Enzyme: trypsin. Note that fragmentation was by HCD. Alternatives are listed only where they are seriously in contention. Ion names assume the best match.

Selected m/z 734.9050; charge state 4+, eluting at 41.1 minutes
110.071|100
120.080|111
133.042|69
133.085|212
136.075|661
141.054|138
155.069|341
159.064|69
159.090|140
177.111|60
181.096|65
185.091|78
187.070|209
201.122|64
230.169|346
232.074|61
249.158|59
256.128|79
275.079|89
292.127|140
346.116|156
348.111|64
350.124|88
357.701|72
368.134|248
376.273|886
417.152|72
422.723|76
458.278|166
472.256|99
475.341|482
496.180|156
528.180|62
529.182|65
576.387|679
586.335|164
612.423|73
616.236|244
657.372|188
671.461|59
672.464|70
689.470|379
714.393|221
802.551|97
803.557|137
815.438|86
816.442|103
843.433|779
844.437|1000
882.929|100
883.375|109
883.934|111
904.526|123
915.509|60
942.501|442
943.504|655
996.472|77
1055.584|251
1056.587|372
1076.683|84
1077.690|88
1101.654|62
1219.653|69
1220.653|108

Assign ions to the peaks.
133.042 immonium C(cam); 136.075 immonium Y; 187.070 internal GE; 201.122 internal VT; 230.169 cleaved tag; 232.074 internal AC[Carbamidomethyl]; 275.079 internal C[Carbamidomethyl]N; 292.127 internal YQ; 346.116 internal AC[Carbamidomethyl]N; 376.273 y1; 417.152 internal AC[Carbamidomethyl]NA; 458.278 b2; 475.341 y2; 576.387 y3; 586.335 b3; 657.372 b4; 671.461 y4-H2O; 689.470 y4; 714.393 b5; 802.551 y5; 815.438 a6; 843.433 b6; 942.501 b7; 1055.584 b8

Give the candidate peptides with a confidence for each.
[TMT6plex]-LDQAGEVLYQAC[Carbamidomethyl]NAVTTAILTVK[TMT6plex]
Estimated confidence: confident, 99%

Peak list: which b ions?
b2, b3, b4, b5, b6, b7 and b8.

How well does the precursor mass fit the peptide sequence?
-6.3 ppm, based on a calculated m/z of 734.9096.

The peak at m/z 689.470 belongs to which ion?
That's y4 at m/z 689.470, in other words the last 4 residues (LTVK), charge 1+.

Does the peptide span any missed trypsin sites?
The peptide contains none.